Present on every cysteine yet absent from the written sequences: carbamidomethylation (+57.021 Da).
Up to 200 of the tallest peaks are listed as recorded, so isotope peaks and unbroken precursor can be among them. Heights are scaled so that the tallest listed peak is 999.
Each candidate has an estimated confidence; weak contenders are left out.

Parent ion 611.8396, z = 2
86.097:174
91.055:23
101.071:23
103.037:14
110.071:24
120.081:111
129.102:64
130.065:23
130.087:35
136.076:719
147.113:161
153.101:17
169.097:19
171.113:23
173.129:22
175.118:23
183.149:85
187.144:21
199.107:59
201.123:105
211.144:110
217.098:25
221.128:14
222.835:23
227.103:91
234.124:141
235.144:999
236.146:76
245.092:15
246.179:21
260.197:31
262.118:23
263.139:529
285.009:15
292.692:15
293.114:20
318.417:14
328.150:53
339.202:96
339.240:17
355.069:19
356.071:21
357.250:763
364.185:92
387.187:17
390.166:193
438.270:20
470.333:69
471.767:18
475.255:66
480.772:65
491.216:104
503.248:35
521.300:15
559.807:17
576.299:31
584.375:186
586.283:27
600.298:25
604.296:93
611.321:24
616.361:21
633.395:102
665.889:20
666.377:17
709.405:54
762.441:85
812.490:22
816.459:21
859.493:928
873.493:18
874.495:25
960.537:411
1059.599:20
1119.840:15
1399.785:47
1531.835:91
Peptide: YVTPEYIPLK
Match confidence: near certain
Modifications: none
Elemental formula: C60H91N11O16
Error: +0.1 ppm
Protein match: Fatty acid desaturase domain-containing protein (SMACR_03650, A0A8S8ZWD9)
Location: 123-132
Taxon: Sordaria macrospora
Observed mass: 1221.665 Da
Stretches of unproven order: none
Fragment ions: 235.144: a2 | 859.493: y7 | 357.250: y3 | 136.076: Imm-Y | 263.139: b2 | 960.537: y8 | 390.166: int PEY | 86.097: Imm-L/I | 147.113: y1 | 211.144: int IP | 201.123: int VT | 491.216: int TPEY | 633.395: y5 | 364.185: b3 | 227.103: int PE | 183.149: int IP-28 | 762.441: y6 | 236.146: a2 isotope | 470.333: y4 | 480.772: y8^2+ | 129.102: y1-18 | 199.107: int TP | 328.150: int TPE | 503.248: int PEYI | 130.087: y1-17 | 260.197: y2 | 600.298: int PEYIP | 171.113: int TP-28 | 173.129: int VT-28 | 616.361: y5-17 | 293.114: int EY | 1059.599: y9 | 471.767: y8-18^2+ | 339.240: y3-18 | 521.300: y9-18^2+

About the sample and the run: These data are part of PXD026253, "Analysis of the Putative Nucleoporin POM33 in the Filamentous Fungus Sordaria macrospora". Taxon: Sordaria macrospora. Experimental condition: material: mycelium; medium: biomalt maize medium (BMM), liquid; time: 3 days growth; extract: anti-TagRFP-T pulldown, in-gel tryptic digest. The proteins had been digested by trypsin. Instrument = Q Exactive HF. Note that fragments of known charge are reported as if singly charged.